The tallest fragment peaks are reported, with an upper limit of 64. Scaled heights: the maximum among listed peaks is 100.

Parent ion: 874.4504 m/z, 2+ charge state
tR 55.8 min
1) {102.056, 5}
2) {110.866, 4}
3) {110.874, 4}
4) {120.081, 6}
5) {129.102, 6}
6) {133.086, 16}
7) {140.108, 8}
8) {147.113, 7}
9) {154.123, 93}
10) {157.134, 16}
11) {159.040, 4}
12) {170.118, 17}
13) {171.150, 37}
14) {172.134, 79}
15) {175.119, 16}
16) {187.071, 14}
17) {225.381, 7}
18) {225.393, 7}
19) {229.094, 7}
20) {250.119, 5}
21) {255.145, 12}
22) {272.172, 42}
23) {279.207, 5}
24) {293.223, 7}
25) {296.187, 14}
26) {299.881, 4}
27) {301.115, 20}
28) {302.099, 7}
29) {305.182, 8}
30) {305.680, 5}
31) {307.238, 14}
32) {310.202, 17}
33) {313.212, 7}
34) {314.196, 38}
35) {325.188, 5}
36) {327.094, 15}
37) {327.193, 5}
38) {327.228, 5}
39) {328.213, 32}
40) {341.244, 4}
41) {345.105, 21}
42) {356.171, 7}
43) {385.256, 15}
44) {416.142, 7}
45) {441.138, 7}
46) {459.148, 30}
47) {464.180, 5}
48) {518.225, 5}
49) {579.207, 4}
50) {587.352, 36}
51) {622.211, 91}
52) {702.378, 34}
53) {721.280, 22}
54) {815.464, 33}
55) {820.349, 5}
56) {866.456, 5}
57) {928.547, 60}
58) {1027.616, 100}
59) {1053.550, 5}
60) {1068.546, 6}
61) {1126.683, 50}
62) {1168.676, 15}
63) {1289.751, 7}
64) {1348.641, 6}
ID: [Carbamyl]-DGENYVVLLDTTLPR, probability 85%
Modified residues: carbamylation on the N-terminus
Chemical formula: C76H122N20O27
Error: +4.2 ppm
Backbone bonds with an ion: 12 of 14
From protein: BOS complex subunit NOMO1 (Nomo1, Q6GQT9)
Location: 1098-1112
Measured neutral mass: 1746.886 Da
Peaks accounted for:
y1 +R: 175.119
y2 +P: 272.172
y3 +L: 385.256
y5 +TT: 587.352
y6 +D: 702.378
y7 +L: 815.464
y8 +L: 928.547
y9 +V: 1027.616
y10 +V: 1126.683
y11 +Y: 1289.751
b1 +[Carbamyl]-D: 159.040
b3 +GE: 345.105
b4 +N: 459.148
b5 +Y: 622.211
b6 +V: 721.280
b7 +V: 820.349
y2-17: 255.145
b3-18: 327.094
b4-18: 441.138
int(GE): 187.071
int(GEN): 301.115
int(GENY): 464.180
imm(E): 102.056

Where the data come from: This sample is of Mus musculus origin. Experimental condition: strain: NIH3T3; material: cell lysate; extract: biotinylated 20(S)-hydroxycholesterol probe pulldown. Peptides were produced with trypsin as the protease. Fragmentation: HCD.